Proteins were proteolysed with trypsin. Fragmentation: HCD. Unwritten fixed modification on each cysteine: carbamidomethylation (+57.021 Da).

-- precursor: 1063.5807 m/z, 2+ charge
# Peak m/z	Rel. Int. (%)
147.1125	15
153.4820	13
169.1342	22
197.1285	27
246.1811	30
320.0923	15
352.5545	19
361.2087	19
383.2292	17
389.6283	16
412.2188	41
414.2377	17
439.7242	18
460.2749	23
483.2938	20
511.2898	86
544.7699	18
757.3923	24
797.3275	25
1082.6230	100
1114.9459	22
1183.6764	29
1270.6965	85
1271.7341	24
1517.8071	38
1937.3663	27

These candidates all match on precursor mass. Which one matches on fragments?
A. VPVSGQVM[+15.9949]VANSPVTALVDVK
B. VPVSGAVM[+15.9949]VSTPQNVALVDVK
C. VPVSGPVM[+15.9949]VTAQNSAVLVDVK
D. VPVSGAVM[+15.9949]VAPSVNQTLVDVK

Which one? B, VPVSGAVM[+15.9949]VSTPQNVALVDVK.

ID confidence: 99%
Peak assignments: {"147.1125": "y1", "246.1811": "y2", "361.2087": "y3", "460.2749": "y4", "1082.6230": "y10", "1183.6764": "y11", "1270.6965": "y12", "197.1285": "b2", "383.2292": "b4", "511.2898": "b6", "757.3923": "b8", "169.1342": "a2", "483.2938": "a6", "412.2188": "internal-PVSGA"}